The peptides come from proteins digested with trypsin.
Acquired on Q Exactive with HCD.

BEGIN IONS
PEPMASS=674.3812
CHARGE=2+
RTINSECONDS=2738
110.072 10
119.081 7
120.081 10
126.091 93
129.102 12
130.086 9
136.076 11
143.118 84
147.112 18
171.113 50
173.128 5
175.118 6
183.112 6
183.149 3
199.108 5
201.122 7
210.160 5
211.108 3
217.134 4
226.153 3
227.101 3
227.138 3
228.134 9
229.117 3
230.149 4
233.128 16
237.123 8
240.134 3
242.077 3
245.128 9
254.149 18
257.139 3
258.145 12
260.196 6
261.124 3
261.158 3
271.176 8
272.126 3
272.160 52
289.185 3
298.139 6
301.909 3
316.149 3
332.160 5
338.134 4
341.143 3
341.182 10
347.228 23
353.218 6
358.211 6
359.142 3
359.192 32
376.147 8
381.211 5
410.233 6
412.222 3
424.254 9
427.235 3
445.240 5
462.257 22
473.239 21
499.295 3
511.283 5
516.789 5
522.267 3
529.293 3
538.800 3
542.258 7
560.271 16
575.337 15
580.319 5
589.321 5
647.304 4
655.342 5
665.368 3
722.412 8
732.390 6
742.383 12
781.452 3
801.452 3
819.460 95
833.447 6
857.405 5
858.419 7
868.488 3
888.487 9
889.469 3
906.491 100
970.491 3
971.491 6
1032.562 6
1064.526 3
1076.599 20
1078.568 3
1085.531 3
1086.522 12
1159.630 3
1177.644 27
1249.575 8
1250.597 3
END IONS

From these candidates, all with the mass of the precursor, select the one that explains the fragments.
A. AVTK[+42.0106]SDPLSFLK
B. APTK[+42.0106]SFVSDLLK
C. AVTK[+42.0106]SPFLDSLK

Answer: C
Number of matched b and y ions: 12 for A, 3 for B and 16 for C.

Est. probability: 90%
Peak identities:
  120.081 immonium F
  126.091 immonium K(ac)-NH3
  129.102 y1-H2O
  130.086 y1-NH3
  143.118 a2
  147.112 y1
  171.113 b2
  173.128 VT-CO internal
  183.112 VT-H2O internal
  201.122 VT internal
  217.134 PF-CO internal
  229.117 LD internal
  230.149 K[+42.0106]S-CO internal
  240.134 K[+42.0106]S-H2O internal
  245.128 PF internal
  254.149 b3-H2O
  258.145 K[+42.0106]S internal
  260.196 y2
  261.158 FL internal
  272.160 b3
  298.139 LDS-H2O internal
  316.149 LDS internal
  332.160 SPF internal
  341.182 TK[+42.0106]S-H2O internal
  347.228 y3
  358.211 PFL internal
  359.192 TK[+42.0106]S internal
  410.233 y7++
  424.254 b4-H2O
  445.240 y8-NH3++
  462.257 y4
  473.239 PFLD internal
  511.283 b5-H2O
  529.293 b5
  538.800 y9++
  560.271 PFLDS internal
  575.337 y5
  580.319 y10-H2O++
  589.321 y10++
  665.368 precursor-H2O++
  722.412 y6
  801.452 y7-H2O
  819.460 y7
  868.488 b8-H2O
  888.487 y8-H2O
  889.469 y8-NH3
  906.491 y8
  1076.599 y9
  1159.630 y10-H2O
  1177.644 y10